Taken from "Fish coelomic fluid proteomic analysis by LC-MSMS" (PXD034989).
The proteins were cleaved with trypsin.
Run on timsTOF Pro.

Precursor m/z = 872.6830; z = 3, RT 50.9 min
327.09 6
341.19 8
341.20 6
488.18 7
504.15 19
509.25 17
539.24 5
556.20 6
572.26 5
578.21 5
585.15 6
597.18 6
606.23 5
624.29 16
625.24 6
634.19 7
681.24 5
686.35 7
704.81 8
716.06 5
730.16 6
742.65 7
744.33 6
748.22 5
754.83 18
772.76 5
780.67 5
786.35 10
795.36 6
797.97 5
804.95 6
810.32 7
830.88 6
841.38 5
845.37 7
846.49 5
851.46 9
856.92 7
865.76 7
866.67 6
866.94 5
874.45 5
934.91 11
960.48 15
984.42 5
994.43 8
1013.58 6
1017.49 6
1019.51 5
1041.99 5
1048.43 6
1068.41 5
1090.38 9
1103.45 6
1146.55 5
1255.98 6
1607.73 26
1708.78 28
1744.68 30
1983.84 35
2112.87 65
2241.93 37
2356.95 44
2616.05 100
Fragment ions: 341.19 [y3 +HGK]; 572.26 [y5 +C(+57.02)A]; 960.48 [y8 +QFL]; 1017.49 [y9 +G]; 509.25 [y9^2]; 1146.55 [y10 +E]; 624.29 [y11^2 +T]; 754.83 [y13^2 +TC(+57.02)]; 1607.73 [y14 +V]; 1708.78 [y15 +T]; 934.91 [y16^2 +C(+57.02)]; 1983.84 [y17 +D]; 2112.87 [y18 +E]; 2241.93 [y19 +E]; 2356.95 [y20 +D]; 504.15 [b5]; 748.22 [b7 +ED]; 795.36 [y14-H2O^2]; 1048.43 [y18-NH3^2]; 1090.38 [b10-H2O]; 866.67 [p-H2O^3]
Top candidate: DGSDEEDC(+57.02)TVTC(+57.02)TEGQFLC(+57.02)AHGK
Conf.: firm, 99%
Other candidates: -
Modified residues: carbamidomethylation on C8, carbamidomethylation on C12 and carbamidomethylation on C19; Molecular formula: C103H158N30O44S3; Theoretical neutral mass: 2615.0210 Da; Precursor error: +2.3 ppm; Matched intensity: 50%; Bonds covered: 14 of 22; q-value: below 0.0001; Observed mass: 2615.027 Da; Order not fixed by the main ion series: D1-S3, T11-C12, Q16-L18, C19-A20, H21-K23